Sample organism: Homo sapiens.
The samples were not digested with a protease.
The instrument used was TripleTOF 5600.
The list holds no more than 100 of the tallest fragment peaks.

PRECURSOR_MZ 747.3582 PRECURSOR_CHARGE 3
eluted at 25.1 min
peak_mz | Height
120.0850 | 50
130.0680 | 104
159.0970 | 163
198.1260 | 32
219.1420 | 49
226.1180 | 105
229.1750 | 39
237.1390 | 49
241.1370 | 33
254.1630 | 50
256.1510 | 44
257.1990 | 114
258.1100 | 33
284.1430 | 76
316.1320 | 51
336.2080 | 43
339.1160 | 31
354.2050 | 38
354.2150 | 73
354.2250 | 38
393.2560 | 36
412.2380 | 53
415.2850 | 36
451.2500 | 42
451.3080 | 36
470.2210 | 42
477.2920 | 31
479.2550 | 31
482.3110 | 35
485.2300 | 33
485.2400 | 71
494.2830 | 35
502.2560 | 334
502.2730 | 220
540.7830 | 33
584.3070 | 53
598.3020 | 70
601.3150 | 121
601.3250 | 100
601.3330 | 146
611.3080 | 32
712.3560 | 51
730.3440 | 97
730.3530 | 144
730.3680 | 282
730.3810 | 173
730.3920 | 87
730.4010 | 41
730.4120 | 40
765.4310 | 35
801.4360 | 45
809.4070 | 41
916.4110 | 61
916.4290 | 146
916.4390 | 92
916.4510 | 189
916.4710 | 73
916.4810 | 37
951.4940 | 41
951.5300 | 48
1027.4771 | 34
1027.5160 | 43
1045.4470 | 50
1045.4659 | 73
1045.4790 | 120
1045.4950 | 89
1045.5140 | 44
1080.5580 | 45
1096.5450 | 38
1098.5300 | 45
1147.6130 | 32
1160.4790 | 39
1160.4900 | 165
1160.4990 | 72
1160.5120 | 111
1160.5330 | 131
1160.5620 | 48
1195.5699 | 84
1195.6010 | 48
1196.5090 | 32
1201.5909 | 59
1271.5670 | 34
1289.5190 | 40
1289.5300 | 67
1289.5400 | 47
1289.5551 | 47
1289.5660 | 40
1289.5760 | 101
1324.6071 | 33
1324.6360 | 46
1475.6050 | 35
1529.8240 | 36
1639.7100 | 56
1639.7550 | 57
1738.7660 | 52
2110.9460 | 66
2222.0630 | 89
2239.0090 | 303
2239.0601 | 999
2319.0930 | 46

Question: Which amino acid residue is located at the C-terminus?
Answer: T = threonine.

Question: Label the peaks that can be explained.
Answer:
502.26 → y4
601.33 → y5
730.37 → y6
916.45 → y7
1045.50 → y8
1160.51 → y9
1289.57 → y10
354.22 → b3
482.31 → b4
765.43 → b6
951.53 → b7
1080.56 → b8
540.78 → b8++
1195.60 → b9
598.30 → b9++
1324.64 → b10
1639.76 → b12
485.24 → y4-NH3
584.31 → y5-NH3
712.36 → y6-H2O
1027.48 → y8-H2O
1271.57 → y10-H2O
336.21 → b3-H2O
412.24 → int. KPW
470.22 → int. PWW

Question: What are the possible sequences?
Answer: KPQKPWWEDEWEVPRET, probability 0.99

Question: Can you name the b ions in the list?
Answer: b3, b4, b6, b7, b8, b9, b10 and b12.

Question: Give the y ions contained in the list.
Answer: y4, y5, y6, y7, y8, y9 and y10.